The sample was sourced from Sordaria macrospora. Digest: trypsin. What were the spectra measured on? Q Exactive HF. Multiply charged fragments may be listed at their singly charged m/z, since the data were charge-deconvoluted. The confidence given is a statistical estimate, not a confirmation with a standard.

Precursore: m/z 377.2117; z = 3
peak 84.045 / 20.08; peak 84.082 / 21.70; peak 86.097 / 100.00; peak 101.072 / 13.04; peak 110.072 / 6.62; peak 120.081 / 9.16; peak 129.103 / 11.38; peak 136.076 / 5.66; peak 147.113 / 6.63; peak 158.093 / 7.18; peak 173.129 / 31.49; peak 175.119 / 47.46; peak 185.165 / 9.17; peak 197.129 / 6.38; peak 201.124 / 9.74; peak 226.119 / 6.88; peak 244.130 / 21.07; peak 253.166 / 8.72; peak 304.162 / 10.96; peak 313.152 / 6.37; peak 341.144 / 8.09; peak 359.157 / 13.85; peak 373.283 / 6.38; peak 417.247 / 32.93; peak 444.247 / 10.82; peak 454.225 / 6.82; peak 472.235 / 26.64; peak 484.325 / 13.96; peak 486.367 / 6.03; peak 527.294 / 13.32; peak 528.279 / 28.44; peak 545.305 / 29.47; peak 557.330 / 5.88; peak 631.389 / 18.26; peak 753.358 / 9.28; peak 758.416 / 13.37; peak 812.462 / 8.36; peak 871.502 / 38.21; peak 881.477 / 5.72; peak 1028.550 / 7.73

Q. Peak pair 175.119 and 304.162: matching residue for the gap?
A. A difference of 129.043 is observed; it matches glutamate (E), residue mass 129.043.

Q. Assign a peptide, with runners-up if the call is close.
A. KDDIIQLER (prob. 0.99)

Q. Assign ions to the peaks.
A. L/I immonium at 86.097; y1 at 175.119; y3 at 417.247; y4 at 545.305; y4-NH3 at 528.279; K-NH3 immonium at 84.082; b2 at 244.130; E-H2O immonium at 84.045; b3 at 359.157; y4-H2O at 527.294; Q immonium at 101.072; y2 at 304.162; b3-H2O at 341.144; y1-NH3 at 158.093; b2-H2O at 226.119

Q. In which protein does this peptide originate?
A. glutamate--tRNA ligase (SMACR_05130, A0A8S8ZMM9), residues 579 to 587.

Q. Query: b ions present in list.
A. b2 and b3.

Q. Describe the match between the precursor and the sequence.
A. The theoretical m/z is 377.2119, which gives an error of -0.5 ppm.

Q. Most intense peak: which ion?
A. The peak at m/z 86.097 belongs to L/I immonium, i.e. the immonium ion of leucine or isoleucine.